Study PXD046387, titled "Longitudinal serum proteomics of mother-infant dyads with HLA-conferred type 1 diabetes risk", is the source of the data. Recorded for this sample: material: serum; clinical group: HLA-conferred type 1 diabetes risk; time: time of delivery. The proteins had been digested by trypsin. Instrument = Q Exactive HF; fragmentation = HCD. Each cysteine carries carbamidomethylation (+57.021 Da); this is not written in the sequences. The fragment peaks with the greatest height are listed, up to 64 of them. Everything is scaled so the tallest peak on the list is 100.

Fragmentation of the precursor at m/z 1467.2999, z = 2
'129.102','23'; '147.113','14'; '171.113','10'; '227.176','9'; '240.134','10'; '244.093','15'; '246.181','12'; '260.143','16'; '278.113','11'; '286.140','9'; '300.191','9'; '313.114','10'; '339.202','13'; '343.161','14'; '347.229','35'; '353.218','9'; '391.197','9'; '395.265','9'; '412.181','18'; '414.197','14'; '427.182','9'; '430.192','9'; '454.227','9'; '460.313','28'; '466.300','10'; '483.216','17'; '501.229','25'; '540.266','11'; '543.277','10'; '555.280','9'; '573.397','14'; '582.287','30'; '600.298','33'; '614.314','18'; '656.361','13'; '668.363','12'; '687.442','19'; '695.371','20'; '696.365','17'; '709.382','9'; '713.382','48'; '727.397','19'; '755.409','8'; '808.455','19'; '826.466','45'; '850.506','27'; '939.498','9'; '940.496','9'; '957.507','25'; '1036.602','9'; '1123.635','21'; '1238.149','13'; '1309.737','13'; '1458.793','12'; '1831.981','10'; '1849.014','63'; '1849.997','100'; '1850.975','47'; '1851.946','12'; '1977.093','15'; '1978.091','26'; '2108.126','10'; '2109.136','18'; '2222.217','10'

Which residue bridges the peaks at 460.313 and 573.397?
Difference 113.084, in line with leucine or isoleucine (L/I) (residue mass 113.084).

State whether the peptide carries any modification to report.
Modifications to report: none.

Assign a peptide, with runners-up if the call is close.
AVDQSVLLMKPEAELSVSSVYNLLTVK, very high

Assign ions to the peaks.
- 129.102: y1-H2O
- 147.113: y1
- 171.113: b2
- 227.176: int. LL
- 244.093: int. DQ
- 246.181: y2
- 260.143: int. MK
- 278.113: int. YN
- 286.140: b3
- 300.191: int. SVL
- 343.161: int. VDQ
- 347.229: y3
- 391.197: int. YNL
- 414.197: b4
- 427.182: int. PEAE
- 430.192: int. VDQS
- 460.313: y4
- 483.216: b5-H2O
- 501.229: b5
- 540.266: int. PEAEL
- 573.397: y5
- 582.287: b6-H2O
- 600.298: b6
- 687.442: y6
- 695.371: b7-H2O
- 713.382: b7
- 808.455: b8-H2O
- 826.466: b8
- 850.506: y7
- 939.498: b9-H2O
- 940.496: b9-H2O M+1
- 957.507: b9
- 1036.602: y9
- 1123.635: y10
- 1309.737: y12
- 1458.793: precursor-NH3(2+)
- 1831.981: y17-NH3
- 1977.093: y18
- 1978.091: y18 M+1
- 2108.126: y19
- 2109.136: y19 M+1

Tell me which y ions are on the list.
y1, y2, y3, y4, y5, y6, y7, y9, y10, y12, y18 and y19.

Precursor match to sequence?
Calculation gives m/z 1467.2988, hence an error of +0.7 ppm.

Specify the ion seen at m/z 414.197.
That peak, m/z 414.197, is b4: the first 4 residues (AVDQ), charge 1+.